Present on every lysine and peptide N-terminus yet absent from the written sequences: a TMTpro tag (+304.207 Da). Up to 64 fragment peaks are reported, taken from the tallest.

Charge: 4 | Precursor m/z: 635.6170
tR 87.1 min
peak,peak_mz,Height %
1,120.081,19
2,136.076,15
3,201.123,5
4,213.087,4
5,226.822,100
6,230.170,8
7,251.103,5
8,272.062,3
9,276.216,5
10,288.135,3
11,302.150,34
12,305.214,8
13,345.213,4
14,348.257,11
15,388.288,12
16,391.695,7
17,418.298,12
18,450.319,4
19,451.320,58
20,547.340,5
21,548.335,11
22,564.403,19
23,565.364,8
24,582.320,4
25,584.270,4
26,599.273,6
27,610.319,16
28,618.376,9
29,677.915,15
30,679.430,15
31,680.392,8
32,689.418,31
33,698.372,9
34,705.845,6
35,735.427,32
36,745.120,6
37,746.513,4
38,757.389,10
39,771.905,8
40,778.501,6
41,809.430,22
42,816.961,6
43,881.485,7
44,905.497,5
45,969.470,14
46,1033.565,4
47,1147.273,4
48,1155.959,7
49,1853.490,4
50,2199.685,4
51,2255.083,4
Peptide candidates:
- LFDEIKDYEVDLK: 99%
Precursor mass error: -0.5 ppm
Explained intensity: 40%
Backbone bonds with an ion: 11 of 12
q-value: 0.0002
Source protein: Putative manganese transport system permease protein (Bd3152, Q6MIK3)
Location: 61-73
Protein's organism: Bdellovibrio bacteriovorus
Observed mass: 2538.439 Da
Residues whose order the peaks leave open: I5-K6
Labelled peaks: 451.320 y1, 735.427 b7 2+, 809.430 b4, 120.081 F immonium, 564.403 y2, 677.915 b6 2+, 679.430 y3, 136.076 Y immonium, 418.298 b1, 680.392 b3, 305.214 intact tag, 565.364 b2, 881.485 b9 2+, 816.961 b8 2+, 778.501 y4

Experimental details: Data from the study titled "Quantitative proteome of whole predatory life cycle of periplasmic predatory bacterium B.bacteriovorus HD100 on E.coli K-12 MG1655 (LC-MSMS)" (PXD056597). The sample under study is from Bdellovibrio bacteriovorus HD100. Sample details: strain: HD100 and K-12 MG1655; material: cell pellet; genotype: wild type; medium: Ca/HEPES buffer. enzyme=trypsin. Data were collected on Orbitrap Fusion Lumos.